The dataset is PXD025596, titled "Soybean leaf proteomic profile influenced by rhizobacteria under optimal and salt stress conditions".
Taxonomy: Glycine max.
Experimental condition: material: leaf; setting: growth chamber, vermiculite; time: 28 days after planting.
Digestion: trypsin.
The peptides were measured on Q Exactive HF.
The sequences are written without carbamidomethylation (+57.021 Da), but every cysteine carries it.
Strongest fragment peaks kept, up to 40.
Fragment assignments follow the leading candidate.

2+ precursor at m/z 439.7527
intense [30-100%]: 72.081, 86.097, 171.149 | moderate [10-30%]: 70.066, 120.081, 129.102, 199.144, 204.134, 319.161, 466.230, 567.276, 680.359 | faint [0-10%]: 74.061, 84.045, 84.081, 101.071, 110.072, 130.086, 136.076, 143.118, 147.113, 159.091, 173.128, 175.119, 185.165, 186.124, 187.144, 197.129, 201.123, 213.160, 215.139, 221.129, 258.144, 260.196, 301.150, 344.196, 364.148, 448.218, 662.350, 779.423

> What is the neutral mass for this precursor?
Multiplying (m/z − 1.00728) by 2 gives a neutral mass of 877.491 Da.

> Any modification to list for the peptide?
No, there is none to report.

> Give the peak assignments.
147.113  y1 +K
204.134  y2 +G
319.161  y3 +D
466.230  y4 +F
567.276  y5 +T
680.359  y6 +L
779.423  y7 +V
199.144  b2 +VV
129.102  y1-H2O
130.086  y1-NH3
186.124  y2-H2O
301.150  y3-H2O
448.218  y4-H2O
662.350  y6-H2O
171.149  a2
185.165  internal VL-CO
187.144  internal LT-CO
197.129  internal LT-H2O
213.160  internal VL
215.139  internal LT
364.148  internal TFD
72.081  imm V
74.061  imm T
84.081  imm K-NH3
86.097  imm L/I
120.081  imm F

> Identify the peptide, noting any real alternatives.
VVLTFDGK
Certainty: 0.99
Could also be: none

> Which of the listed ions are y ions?
y1, y2, y3, y4, y5, y6 and y7.